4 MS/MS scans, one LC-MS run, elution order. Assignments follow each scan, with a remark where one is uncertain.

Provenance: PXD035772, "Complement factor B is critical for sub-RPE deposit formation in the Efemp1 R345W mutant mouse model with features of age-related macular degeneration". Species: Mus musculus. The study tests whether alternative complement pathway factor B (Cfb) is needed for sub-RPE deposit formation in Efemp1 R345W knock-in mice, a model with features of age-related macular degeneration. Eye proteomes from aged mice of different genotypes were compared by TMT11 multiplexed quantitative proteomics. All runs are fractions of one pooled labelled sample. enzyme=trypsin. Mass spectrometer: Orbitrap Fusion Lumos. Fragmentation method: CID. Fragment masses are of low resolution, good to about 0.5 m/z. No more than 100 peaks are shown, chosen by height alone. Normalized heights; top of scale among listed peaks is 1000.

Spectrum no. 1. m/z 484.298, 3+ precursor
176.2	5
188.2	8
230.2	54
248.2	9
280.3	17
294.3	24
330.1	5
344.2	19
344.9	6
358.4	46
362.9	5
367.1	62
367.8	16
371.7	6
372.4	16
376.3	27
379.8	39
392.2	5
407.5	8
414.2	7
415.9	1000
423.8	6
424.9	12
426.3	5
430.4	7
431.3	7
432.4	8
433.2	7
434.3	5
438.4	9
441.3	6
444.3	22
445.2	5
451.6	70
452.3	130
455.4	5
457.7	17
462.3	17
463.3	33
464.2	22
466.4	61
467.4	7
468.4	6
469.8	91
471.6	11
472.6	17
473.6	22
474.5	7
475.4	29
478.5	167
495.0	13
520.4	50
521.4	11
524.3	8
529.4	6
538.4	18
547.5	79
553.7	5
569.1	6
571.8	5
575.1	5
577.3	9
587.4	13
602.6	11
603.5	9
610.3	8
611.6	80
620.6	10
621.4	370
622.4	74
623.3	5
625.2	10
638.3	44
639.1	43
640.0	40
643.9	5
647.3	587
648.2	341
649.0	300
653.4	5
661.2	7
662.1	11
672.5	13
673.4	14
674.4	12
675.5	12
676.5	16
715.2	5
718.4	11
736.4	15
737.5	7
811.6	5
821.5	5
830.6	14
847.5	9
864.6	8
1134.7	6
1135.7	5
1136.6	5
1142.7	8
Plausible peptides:
1. (+229.16)-K(+229.16)QN(+0.98)TGSK(+229.16) (firm)
Observed mass: 1449.872 Da
Peak annotations:
- b3^2, 415.9
- y4, 621.4
- precursor-H2O^3, 478.5
- y4 13C, 622.4
- b4^2, 466.4
- y3, 520.4
- y2, 463.3
- y1, 376.3
- b1^2, 294.3
- y3 13C, 521.4

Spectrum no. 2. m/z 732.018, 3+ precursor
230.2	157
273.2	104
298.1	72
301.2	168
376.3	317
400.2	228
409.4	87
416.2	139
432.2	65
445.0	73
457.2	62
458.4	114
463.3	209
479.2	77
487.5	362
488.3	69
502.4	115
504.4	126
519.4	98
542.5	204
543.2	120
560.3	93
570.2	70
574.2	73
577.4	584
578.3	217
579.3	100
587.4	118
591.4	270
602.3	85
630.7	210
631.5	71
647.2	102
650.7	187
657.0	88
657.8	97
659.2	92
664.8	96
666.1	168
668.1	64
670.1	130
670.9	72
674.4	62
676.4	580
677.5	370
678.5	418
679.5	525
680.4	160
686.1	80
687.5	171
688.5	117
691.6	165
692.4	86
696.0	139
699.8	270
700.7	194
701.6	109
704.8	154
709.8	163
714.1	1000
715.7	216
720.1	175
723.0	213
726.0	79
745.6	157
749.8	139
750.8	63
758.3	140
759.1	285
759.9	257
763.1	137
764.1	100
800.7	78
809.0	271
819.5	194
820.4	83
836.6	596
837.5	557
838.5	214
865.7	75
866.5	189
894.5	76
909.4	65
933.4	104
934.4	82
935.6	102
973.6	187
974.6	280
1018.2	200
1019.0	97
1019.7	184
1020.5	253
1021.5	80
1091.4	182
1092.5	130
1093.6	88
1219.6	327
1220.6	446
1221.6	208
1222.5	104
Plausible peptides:
1. (+229.16)-C(+57.02)QC(+57.02)PSASAQ(+0.98)HC(+57.02)VNSK(+229.16) isolated at M+1 (fair)
Observed mass: 2193.032 Da (M+1 peak)
Peak annotations:
- y5, 836.6
- y3, 577.4
- y4, 676.4
- b10^2, 679.5
- b9, 1220.6
- b3, 678.5
- y6^2, 487.5
- y1, 376.3
- b12^2, 809.0
- b7, 1020.5
- y3 13C, 578.3
- y2, 463.3
- b9 13C, 1221.6
- y5-NH3, 819.5
- y6, 973.6
- y8^2, 587.4
- b6, 933.4
- y5-NH3 13C, 820.4
- b7 13C, 1021.5
- precursor-H2O^3, 726.0
- b14^2, 909.4

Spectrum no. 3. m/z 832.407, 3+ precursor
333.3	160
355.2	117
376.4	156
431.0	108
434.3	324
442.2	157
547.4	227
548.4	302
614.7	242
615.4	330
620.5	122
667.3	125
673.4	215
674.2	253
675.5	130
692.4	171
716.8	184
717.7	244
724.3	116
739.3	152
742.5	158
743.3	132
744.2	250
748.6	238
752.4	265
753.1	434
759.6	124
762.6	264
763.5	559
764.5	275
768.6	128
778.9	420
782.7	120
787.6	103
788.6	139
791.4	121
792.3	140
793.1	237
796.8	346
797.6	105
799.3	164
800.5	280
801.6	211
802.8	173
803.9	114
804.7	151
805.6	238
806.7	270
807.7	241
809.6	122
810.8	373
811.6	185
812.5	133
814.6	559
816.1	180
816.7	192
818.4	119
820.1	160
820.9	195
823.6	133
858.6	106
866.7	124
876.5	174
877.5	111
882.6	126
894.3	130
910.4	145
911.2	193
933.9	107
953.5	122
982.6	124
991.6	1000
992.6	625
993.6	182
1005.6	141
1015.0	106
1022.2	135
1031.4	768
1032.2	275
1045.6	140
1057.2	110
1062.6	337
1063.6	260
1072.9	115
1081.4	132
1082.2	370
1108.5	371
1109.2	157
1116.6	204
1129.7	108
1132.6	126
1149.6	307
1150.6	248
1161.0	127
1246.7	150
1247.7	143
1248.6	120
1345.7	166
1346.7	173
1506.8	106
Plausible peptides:
1. (+229.16)-EGFEAPMPSAVSGENSQLTASR isolated at M+1 (firm)
Observed mass: 2494.199 Da (M+1 peak)
Peak annotations:
- b7, 991.6
- b18^2, 1031.4
- b7 13C, 992.6
- b5, 763.5
- y10, 1062.6
- y4, 434.3
- y11, 1149.6
- b5 13C, 764.5
- y15^2, 752.4
- y7, 762.6
- y10 13C, 1063.6
- y11 13C, 1150.6
- y5, 547.4
- b11^2, 673.4
- b12^2, 716.8
- y8, 876.5
- b11 13C, 1346.7
- b4, 692.4
- b11, 1345.7
- y3, 333.3
- b10, 1246.7
- b10 13C, 1247.7
- y9, 1005.6
- y10-NH3, 1045.6
- b18-H2O^2, 1022.2
- y6, 675.5
- y17^2, 866.7
- y8 13C, 877.5

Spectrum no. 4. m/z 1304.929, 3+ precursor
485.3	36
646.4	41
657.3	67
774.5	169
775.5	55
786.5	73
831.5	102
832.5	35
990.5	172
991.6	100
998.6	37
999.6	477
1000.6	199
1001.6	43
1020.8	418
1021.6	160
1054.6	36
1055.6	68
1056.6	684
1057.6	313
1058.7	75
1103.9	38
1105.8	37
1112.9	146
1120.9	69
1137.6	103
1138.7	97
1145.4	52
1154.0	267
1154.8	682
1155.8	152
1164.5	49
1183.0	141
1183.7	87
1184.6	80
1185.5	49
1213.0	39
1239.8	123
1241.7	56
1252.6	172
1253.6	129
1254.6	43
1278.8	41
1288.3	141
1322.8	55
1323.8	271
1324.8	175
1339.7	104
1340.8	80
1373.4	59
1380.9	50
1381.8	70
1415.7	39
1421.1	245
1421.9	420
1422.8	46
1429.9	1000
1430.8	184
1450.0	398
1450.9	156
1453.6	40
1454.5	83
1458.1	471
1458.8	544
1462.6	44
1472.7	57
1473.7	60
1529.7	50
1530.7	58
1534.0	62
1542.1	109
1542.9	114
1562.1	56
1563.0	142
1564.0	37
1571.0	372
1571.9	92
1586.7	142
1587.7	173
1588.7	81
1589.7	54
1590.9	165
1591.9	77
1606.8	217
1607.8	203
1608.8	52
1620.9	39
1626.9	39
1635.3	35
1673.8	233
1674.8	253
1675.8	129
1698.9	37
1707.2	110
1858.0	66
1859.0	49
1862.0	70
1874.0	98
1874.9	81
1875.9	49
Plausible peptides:
1. (+229.16)-GSQGSQGPAGP(+15.99)P(+15.99)GPP(+15.99)GPP(+15.99)GPP(+15.99)GVSGGGYDFGFEGDFYR (tentative)
2. (+229.16)-GSQGSQGP(+15.99)AGPP(+15.99)GPP(+15.99)GPP(+15.99)GPP(+15.99)GVSGGGYDFGFEGDFYR (speculative)
3. (+229.16)-GSQGSQGPAGPP(+15.99)GP(+15.99)P(+15.99)GPP(+15.99)GPP(+15.99)GVSGGGYDFGFEGDFYR (speculative)
The site of the modification is ambiguous.
Observed mass: 3911.765 Da
Peak annotations (top candidate):
- b10, 1056.6
- b9, 999.6
- y29^2, 1458.1
- y19^2, 1020.8
- b10 13C, 1057.6
- y22^2, 1154.0
- y15 13C, 1674.8
- y15, 1673.8
- b16, 1606.8
- b16 13C, 1607.8
- b9 13C, 1000.6
- y14 13C, 1587.7
- y8, 990.5
- y10, 1252.6
- b6, 774.5
- y14, 1586.7
- y23^2, 1183.0
- y10 13C, 1253.6
- y31^2, 1542.1
- b13, 1339.7
- y9, 1137.6
- b7, 831.5
- y8 13C, 991.6
- b19, 1874.0
- b25-H2O^2, 1183.7
- b19 13C, 1874.9
- b13 13C, 1340.8
- y6, 786.5
- y5, 657.3
- y12 13C, 1473.7
- y13 13C, 1530.7
- y12, 1472.7
- b6 13C, 775.5
- y13, 1529.7
- b5, 646.4
- y11, 1415.7
- b7 13C, 832.5